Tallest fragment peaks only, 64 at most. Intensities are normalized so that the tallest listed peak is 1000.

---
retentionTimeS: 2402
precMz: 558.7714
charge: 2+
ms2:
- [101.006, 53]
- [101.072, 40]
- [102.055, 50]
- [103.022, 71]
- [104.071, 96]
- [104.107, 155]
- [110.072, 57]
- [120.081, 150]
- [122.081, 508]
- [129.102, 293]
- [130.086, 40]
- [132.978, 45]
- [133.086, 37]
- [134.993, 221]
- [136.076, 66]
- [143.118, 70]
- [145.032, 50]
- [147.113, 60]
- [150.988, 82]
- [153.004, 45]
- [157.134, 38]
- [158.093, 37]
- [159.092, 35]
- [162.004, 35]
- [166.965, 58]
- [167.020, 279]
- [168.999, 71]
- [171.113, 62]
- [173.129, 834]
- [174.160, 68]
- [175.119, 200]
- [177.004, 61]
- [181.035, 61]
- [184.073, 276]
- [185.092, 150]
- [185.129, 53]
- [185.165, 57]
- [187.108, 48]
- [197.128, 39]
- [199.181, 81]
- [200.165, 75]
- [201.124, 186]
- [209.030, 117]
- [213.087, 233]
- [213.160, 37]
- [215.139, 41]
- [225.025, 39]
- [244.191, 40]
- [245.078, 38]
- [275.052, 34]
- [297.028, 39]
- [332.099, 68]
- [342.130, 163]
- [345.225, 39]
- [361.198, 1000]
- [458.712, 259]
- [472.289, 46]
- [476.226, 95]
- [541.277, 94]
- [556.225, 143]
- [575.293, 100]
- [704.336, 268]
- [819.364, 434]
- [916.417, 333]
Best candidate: SLPDEVDWR (near certain, 99%)
Error: +3.1 ppm | Explained intensity: 53% | Cleavages seen: 7 of 8 | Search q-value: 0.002 | Precursor neutral mass: 1115.528 Da | Peptide ends: one end was not made by the enzyme
Ions assigned:
mz,ion
175.119,y1
361.198,y2
476.226,y3
575.293,y4
704.336,y5
819.364,y6
916.417,y7
458.712,y7²⁺
201.124,b2
158.093,y1-NH3
173.129,a2
185.092,int(PD-CO)
213.087,int(PD)
245.078,int(DE)
342.130,int(PDE)
556.225,int(PDEVD)
102.055,imm E
159.092,imm W

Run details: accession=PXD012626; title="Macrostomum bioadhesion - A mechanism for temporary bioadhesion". Sample source (organism): Macrostomum lignano. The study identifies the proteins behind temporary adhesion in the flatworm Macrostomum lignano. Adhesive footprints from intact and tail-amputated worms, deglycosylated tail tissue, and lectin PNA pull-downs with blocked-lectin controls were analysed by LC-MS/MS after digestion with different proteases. Experimental condition: strain: DV1. The peptides result from digestion with trypsin. Fragmentation by HCD; spectra measured on Q Exactive.